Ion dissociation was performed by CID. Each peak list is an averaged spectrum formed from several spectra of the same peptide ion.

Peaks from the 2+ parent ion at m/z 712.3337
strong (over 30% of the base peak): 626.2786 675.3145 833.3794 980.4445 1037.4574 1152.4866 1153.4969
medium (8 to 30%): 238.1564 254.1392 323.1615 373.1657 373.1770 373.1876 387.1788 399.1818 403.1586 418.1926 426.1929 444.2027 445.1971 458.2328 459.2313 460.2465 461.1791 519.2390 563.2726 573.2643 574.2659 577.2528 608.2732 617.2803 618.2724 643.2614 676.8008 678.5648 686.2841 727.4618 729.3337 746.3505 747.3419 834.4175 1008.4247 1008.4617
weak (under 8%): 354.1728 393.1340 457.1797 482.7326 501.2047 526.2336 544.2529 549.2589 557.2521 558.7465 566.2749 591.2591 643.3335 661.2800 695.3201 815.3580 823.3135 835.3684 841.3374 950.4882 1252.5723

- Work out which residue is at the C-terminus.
  R, arginine.

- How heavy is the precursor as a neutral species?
  Applying (m/z − 1.00728) × 2 yields 1422.653 Da.

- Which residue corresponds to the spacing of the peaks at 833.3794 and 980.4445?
  The gap equals 147.0651 and corresponds to phenylalanine (F), which has a residue mass of 147.0684.

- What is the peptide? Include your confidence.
  ATVDGFSATDFHR, near certain, 99%

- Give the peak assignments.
  b3-H2O 254.1392 | internal TVDG 373.1657 | b4 387.1788 | b5-H2O 426.1929 | b5 444.2027 | y3 459.2313 | internal TDFH 501.2047 | y9++ 519.2390 | y4-NH3 557.2521 | a6 563.2726 | b6-H2O 573.2643 | y4 574.2659 | b6 591.2591 | y11-H2O++ 617.2803 | y11++ 626.2786 | y5 675.3145 | y12++ 676.8008 | y6-NH3 729.3337 | y6 746.3505 | y7-H2O 815.3580 | y7 833.3794 | y8 980.4445 | y9 1037.4574 | y10 1152.4866

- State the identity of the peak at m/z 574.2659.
  The ion y4 accounts for m/z 574.2659: the last 4 residues (DFHR), charge 1+.

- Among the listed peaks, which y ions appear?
  y3, y4, y5, y6, y7, y8, y9, y10, y11 and y12.

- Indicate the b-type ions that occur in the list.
  b4, b5 and b6.